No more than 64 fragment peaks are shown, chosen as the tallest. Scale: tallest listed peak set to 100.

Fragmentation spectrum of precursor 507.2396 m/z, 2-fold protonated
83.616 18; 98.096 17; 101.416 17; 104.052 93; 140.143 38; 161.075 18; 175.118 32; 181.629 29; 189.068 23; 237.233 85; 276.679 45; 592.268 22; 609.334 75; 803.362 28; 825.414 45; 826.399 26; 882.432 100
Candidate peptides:
1. MGSETGYLR - 99%
Mods: none | Elemental formula: C42H68N12O15S | Mass error: -0.1 ppm | Share of listed intensity explained: 54% | Bonds covered: 4 of 8 | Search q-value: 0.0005 | Source protein: La protein 1 (LA1, Q93ZV7) | Protein's organism: Arabidopsis thaliana | Precursor neutral mass: 1012.465 Da | Order taken from the database: S3-E4, T5-L8
Peak annotations: y8 = 882.432; M immonium = 104.052; y5 = 609.334; y7 = 825.414; y1 = 175.118; b2 = 189.068; a2 = 161.075

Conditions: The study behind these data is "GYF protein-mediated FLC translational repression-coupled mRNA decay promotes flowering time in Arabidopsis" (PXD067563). Derived from Arabidopsis thaliana. Conditions of this sample: material: seedlings; time: 1 week old; genotype: wild type; treatment: GFP-Trap pull-down; extract: GFP-Trap immunoprecipitate, on-bead digest. Proteolytic enzyme: trypsin. Recorded with HCD fragmentation (instrument: Orbitrap Eclipse).